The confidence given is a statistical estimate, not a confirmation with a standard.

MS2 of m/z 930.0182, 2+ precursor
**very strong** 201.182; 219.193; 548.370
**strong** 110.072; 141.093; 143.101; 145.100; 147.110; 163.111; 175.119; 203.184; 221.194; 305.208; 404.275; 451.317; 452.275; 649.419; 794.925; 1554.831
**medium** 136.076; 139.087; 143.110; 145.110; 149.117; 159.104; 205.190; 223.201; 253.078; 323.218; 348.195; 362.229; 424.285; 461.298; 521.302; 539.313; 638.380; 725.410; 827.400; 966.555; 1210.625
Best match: (itraq8)-FSVSLQEDTPK(itraq8) (99%)
Modifications: an iTRAQ 8-plex tag on the N-terminus and an iTRAQ 8-plex tag on K11; Error: -4.3 ppm; Intensity explained: 22%; Bonds covered: 7 of 10; Source protein: Uncharacterized protein (C7M84_012082, A0A3R7PKQ1); Protein positions: 117-127; Protein's organism: Penaeus vannamei; Order not shown by the fragments: F1-S2, L5-Q6, E7-D8
Fragment annotation:
a1 424.285
y1 451.317
b2-H2O 521.302
b2 539.313
y2 548.370
b3 638.380
y3 649.419
b4 725.410
b6 966.555
b8 1210.625

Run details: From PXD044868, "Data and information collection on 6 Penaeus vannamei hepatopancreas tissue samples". Species sampled: Penaeus vannamei. Recorded for this sample: material: hepatopancreas; treatment: white spot syndrome virus infection; time: 12 h post infection. The digestion used trypsin. The instrument in this experiment was Q Exactive HF.